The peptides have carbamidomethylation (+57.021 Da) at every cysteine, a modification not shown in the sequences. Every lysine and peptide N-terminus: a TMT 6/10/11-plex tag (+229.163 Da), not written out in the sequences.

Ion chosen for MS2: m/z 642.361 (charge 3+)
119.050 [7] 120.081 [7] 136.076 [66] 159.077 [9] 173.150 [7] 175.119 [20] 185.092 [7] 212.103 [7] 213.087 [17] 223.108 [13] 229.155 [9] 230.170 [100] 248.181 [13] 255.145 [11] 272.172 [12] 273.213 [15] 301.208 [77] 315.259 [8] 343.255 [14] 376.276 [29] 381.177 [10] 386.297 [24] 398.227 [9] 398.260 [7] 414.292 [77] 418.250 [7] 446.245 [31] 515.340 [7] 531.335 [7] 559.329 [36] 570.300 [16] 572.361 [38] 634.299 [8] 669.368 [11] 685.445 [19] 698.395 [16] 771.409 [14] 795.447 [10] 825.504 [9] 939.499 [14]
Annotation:
- y1+ +R, 175.119
- y6+, 698.395
- y7+ +P, 795.447
- y7++, 398.227
- b1+ +L, 343.255
- b2+ +A, 414.292
- b3+ +T, 515.340
- b4+ +G, 572.361
- b5+ +L, 685.445
- b7-H2O+, 825.504
- a1+, 315.259
- a2+, 386.297
- whole tag, 230.170
Best match: LATGLASAESPPNAQLR, confident, 99%
PTMs: only the fixed ones; Matched intensity: 43%; Bonds covered: 8 of 16; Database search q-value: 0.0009; Taxon: Emiliania huxleyi; Neutral mass: 1924.061 Da

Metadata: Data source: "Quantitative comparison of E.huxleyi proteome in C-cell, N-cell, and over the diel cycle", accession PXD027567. Taxonomy: Emiliania huxleyi. Digestion: trypsin. Instrument used: Q Exactive HF. Fragmentation used: HCD.